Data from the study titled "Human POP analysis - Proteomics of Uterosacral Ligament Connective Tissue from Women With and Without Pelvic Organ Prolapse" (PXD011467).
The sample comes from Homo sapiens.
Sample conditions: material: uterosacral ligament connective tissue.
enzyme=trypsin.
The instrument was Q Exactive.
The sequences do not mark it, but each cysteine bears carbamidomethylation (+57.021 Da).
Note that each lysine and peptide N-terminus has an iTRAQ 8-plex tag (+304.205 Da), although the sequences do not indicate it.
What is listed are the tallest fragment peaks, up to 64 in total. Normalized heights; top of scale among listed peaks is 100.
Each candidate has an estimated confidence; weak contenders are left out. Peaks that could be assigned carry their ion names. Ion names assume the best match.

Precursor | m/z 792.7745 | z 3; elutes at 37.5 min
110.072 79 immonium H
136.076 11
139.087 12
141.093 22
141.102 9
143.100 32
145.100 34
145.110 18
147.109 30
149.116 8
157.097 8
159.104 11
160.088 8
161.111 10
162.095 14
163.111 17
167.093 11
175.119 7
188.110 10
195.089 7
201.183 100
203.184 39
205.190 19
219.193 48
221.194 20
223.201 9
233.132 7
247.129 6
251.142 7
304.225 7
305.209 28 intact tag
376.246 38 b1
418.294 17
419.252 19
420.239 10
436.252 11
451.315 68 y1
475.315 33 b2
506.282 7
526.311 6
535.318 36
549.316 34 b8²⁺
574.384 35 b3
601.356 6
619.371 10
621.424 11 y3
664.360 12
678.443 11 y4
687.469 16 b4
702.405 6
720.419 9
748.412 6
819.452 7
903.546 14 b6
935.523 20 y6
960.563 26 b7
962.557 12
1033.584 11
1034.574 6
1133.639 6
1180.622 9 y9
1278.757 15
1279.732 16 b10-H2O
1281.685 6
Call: AVVITDGHVTGSPCGGIK
Probability correct: 0.99
Mass error: -3.2 ppm
Explained intensity: 37%
Backbone bonds with an ion: 12 of 17
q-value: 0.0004
Source protein: Collagen alpha-2(VI) chain (COL6A2, P12110)
Measured neutral mass: 2375.302 Da